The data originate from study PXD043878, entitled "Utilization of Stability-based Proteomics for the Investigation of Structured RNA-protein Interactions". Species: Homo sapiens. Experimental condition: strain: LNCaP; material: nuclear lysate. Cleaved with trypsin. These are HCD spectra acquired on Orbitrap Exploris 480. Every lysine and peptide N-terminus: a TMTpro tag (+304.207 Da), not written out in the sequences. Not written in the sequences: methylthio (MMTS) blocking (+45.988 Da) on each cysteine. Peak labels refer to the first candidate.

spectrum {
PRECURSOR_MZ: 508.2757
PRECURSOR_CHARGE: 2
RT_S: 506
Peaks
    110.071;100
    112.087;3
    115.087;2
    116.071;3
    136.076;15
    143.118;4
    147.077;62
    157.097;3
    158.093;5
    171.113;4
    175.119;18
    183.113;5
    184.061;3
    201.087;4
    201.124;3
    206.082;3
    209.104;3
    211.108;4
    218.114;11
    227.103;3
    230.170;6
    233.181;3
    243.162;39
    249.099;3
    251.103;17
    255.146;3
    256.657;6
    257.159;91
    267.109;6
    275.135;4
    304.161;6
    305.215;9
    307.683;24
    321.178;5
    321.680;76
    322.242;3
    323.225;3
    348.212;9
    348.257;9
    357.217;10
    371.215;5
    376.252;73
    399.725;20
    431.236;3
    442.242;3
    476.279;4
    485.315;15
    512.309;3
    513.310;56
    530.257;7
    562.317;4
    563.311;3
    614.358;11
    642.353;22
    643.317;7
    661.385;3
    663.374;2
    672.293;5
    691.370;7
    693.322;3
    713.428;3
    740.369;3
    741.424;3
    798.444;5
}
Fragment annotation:
147.077 y1 +Q
218.114 y2 +A
275.135 y3 +G
376.252 b1 +A
513.310 b2 +H
642.353 b3 +E
741.424 b4 +V
371.215 b4^2+
798.444 b5 +G
399.725 b5^2+
201.087 y2-NH3
348.257 a1
485.315 a2
614.358 a3
713.428 a4
157.097 int. VG
249.099 int. HE-H2O
267.109 int. HE
110.071 H immonium
305.215 cleaved tag
Possible identities: {"AHEVGAQ": "near certain, 98%"}
Monoisotopic mass: 1014.5419 Da | Error: -5.0 ppm | Explained intensity: 50% | Bonds covered: 6 of 6 | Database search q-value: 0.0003 | Organism: Homo sapiens | Neutral mass: 1014.537 Da | Specificity: one end was not made by the enzyme | Stretches of unproven order: none